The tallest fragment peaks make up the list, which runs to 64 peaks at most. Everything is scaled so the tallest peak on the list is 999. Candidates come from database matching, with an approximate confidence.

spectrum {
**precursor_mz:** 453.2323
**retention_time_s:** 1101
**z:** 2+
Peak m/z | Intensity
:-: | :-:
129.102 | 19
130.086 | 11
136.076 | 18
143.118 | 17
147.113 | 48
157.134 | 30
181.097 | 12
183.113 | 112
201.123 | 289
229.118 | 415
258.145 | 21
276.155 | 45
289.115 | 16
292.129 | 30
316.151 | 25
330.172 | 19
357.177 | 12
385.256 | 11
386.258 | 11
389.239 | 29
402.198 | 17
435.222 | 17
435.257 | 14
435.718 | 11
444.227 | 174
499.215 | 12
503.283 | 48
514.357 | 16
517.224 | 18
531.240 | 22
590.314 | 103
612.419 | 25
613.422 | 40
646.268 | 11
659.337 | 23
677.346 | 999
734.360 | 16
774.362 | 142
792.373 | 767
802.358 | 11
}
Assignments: 129.102: y1-H2O, 130.086: y1-NH3, 147.113: y1, 201.123: a2, 229.118: b2, 258.145: y2-H2O, 276.155: y2, 289.115: internal SSN, 316.151: b3, 330.172: y6-H2O²⁺, 357.177: internal NLE, 389.239: y3, 402.198: internal SSNL, 444.227: parent-H2O²⁺, 499.215: b5-H2O, 503.283: y4, 517.224: b5, 590.314: y5, 659.337: y6-H2O, 677.346: y6, 774.362: y7-H2O, 792.373: y7
Proposed sequence: LDSSNLEK
Confidence: 0.99
Modifications: none; Chemical formula: C37H64N10O16; Calculated monoisotopic mass: 904.4502 Da; Precursor error: -0.1 ppm; Cleavages seen: 7 of 7; Neutral mass: 904.450 Da; Residues the ladder does not order: none

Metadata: Sample conditions: run type: standard. Fragmentation method: HCD. The peptides are synthetic standards.